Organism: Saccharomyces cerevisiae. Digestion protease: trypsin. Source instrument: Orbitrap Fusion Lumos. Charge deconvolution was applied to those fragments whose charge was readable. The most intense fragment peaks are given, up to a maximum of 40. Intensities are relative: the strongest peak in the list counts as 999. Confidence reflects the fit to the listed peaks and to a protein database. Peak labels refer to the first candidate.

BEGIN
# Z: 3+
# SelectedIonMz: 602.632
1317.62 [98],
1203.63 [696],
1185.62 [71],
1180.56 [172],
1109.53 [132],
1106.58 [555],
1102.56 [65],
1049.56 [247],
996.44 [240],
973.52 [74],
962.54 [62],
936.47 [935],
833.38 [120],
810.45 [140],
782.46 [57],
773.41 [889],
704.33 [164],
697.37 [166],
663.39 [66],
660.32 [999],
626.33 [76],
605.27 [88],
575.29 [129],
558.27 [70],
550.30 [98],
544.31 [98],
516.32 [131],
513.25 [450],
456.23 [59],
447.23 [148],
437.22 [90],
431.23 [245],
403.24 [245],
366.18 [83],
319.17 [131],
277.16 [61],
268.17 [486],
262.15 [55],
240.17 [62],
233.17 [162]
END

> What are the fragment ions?
262.15 (y2 +SR); 319.17 (y3 +G); 447.23 (y4 +Q); 575.29 (y5 +Q); 704.33 (y6 +E); 833.38 (y7 +E); 996.44 (y8 +Y); 1109.53 (y9 +I); 1180.56 (y10 +A); 1317.62 (y11 +H); 626.33 (b5); 697.37 (b6 +A); 810.45 (b7 +I); 973.52 (b8 +Y); 1102.56 (b9 +E); 558.27 (y5-NH3); 233.17 (a2); 782.46 (a7); 366.18 (internal DIH); 437.22 (internal DIHA)

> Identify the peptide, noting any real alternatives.
FLDIHAIYEEQQGSR (prob. 99%)

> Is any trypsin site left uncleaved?
Missed sites: 0.

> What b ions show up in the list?
b5, b6, b7, b8 and b9.

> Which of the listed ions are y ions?
y2, y3, y4, y5, y6, y7, y8, y9, y10 and y11.

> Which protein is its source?
Transposon Ty1-DR6 Gag polyprotein (TY1A-DR6, P0CX70), residues 340 to 354; number of other genes with the same peptide: 45.